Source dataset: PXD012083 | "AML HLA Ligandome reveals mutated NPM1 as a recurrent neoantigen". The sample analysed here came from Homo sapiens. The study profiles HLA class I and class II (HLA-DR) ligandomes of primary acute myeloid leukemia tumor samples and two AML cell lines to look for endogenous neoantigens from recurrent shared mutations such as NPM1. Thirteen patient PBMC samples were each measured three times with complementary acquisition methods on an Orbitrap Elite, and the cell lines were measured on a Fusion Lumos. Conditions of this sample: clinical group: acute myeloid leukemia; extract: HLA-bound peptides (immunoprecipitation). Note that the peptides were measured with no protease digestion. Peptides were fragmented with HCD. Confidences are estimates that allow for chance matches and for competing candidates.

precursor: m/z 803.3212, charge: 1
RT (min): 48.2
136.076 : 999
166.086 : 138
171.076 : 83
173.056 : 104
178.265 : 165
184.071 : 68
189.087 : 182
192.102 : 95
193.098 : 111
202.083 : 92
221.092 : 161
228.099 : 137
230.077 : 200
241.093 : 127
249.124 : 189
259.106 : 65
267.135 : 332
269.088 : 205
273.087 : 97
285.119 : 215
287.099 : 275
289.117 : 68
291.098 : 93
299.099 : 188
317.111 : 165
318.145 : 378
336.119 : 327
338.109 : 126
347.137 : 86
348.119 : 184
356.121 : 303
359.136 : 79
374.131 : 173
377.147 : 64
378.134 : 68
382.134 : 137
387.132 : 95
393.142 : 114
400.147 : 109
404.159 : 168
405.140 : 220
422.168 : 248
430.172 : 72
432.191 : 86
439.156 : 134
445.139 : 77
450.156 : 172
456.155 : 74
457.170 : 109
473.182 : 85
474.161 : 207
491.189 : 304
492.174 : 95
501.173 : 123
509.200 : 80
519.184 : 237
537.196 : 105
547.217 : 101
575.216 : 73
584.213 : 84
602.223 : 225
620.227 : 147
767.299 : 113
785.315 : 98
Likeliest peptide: YGDGGSTF - confident
Chemical formula: C35H46N8O14
Precursor error: +0.7 ppm
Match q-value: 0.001
Source protein: Heterogeneous nuclear ribonucleoprotein H (HNRNPH1, P31943)
Location: 276-283
Organism: Homo sapiens
Precursor neutral mass: 802.314 Da
Order not shown by the fragments: Y1-G2
What each peak is: 166.09 -> y1 +F | 267.14 -> y2 +T | 221.09 -> b2 +YG | 336.12 -> b3 +D | 393.14 -> b4 +G | 450.16 -> b5 +G | 537.20 -> b6 +S | 249.12 -> y2-H2O | 519.18 -> b6-H2O | 620.23 -> b7-H2O | 193.10 -> a2 | 422.17 -> a5 | 509.20 -> a6 | 785.32 -> parent-H2O | 184.07 -> internal GGS-H2O | 202.08 -> internal GGS | 230.08 -> internal GDG | 287.10 -> internal GDGG | 317.11 -> internal DGGS | 136.08 -> imm. Y